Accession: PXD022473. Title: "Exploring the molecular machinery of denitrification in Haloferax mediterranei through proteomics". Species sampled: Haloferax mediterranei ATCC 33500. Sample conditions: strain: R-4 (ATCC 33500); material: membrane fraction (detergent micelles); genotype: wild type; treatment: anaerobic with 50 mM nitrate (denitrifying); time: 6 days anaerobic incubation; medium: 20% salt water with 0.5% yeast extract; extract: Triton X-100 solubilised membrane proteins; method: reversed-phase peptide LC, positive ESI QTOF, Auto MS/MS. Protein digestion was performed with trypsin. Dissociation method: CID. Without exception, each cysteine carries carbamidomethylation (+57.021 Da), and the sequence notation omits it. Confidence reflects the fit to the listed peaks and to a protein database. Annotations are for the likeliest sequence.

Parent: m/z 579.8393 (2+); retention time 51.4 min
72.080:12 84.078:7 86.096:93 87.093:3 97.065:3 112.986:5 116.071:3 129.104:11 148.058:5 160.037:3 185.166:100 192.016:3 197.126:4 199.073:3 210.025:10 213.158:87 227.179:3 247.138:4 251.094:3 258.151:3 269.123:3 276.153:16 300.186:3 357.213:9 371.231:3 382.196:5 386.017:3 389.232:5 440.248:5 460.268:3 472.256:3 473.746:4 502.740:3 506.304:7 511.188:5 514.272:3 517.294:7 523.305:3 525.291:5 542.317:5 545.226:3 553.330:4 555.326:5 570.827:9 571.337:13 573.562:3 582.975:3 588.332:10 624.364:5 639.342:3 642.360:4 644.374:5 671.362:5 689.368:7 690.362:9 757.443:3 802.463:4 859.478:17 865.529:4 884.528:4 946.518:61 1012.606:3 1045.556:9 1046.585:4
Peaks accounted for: a2 = 185.17; immonium L/I = 86.10; b2 = 213.16; y10 = 946.52; y9 = 859.48; y2 = 276.15; b6 = 571.34; immonium V = 72.08; y6 = 588.33; parent-H2O²⁺ = 570.83; b4 = 357.21; b11²⁺ = 506.30; y5 = 517.29; y7 = 689.37; y3 = 389.23; y7-H2O = 671.36; y1 = 148.06; b7-H2O = 624.36; b10-H2O = 865.53; b6-H2O = 553.33; y8 = 802.46; y3-H2O = 371.23; y4 = 460.27; b3 = 300.19; y11²⁺ = 523.31
Rank 1: IVSGLTAGALKE (99%)
PTMs: none
Molecular formula: C51H91N13O17
Calculated mass: 1157.6656 Da
Intensity explained: 75%
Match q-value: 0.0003
Source protein: Carbohydrate ABC transporter permease (malFG-4, I3R824)
Organism: Haloferax mediterranei
Neutral mass: 1157.664 Da